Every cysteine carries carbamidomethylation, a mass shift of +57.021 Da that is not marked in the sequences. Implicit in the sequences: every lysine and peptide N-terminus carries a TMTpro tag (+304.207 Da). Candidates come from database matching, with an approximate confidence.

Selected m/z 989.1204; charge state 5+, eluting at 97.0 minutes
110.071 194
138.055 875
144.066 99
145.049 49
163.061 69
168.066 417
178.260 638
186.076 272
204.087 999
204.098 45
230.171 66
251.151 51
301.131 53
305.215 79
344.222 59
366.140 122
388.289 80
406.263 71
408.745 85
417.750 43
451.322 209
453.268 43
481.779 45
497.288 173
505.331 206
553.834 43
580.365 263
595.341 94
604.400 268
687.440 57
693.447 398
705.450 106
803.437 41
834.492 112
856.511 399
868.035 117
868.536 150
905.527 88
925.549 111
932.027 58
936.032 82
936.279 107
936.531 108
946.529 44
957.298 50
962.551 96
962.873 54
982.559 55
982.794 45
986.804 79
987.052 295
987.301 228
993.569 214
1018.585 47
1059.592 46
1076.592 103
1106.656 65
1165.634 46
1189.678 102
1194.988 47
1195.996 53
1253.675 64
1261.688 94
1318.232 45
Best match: TVVTEAGNLLKDNATQEEILHYLEK, glycosylated (about 1200 Da of glycan, composition uncertain)
Assignment confidence: very likely
Close rivals: n/a
Peak identities:
110.071 194 imm. H
138.055 875 ox HexNAc fragment
144.066 99 ox HexNAc fragment
145.049 49 ?
163.061 69 ?
168.066 417 ox HexNAc-2H2O
178.260 638 ?
186.076 272 ox HexNAc-H2O
204.087 999 ox HexNAc
204.098 45 ?
230.171 66 ?
251.151 51 internal LH
301.131 53 internal HY
305.215 79 intact tag
344.222 59 ?
366.140 122 ox HexHexNAc
388.289 80 ?
406.263 71 b1+
408.745 85 ?
417.750 43 ?
451.322 209 y1+
453.268 43 ?
481.779 45 ?
497.288 173 y5++
505.331 206 b2+
553.834 43 y6++
580.365 263 y2+
595.341 94 ?
604.400 268 b3+
687.440 57 b4-H2O+
693.447 398 y3+
705.450 106 b4+
803.437 41 ?
834.492 112 b5+
856.511 399 y4+
868.035 117 b11++
868.536 150 b11++ 13C
905.527 88 b6+
925.549 111 b12++
932.027 58 ?
936.032 82 Y0++++
936.279 107 Y0++++ 13C
936.531 108 Y0++++ 13C2
946.529 44 ?
957.298 50 ?
962.551 96 b7+
962.873 54 ?
982.559 55 ?
982.794 45 ?
986.804 79 Y1++++
987.052 295 Y1++++ 13C
987.301 228 Y1++++ 13C2
993.569 214 y5+
1018.585 47 ?
1059.592 46 ?
1076.592 103 b8+
1106.656 65 y6+
1165.634 46 ?
1189.678 102 b9+
1194.988 47 ?
1195.996 53 ?
1253.675 64 ?
1261.688 94 b18++
1318.232 45 b19++

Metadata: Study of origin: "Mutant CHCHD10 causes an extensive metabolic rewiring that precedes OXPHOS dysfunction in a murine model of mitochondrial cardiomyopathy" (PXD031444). Taxonomy: Mus musculus. Recorded for this sample: material: heart. The peptides result from digestion with trypsin. Acquisition: HCD on Orbitrap Fusion Lumos.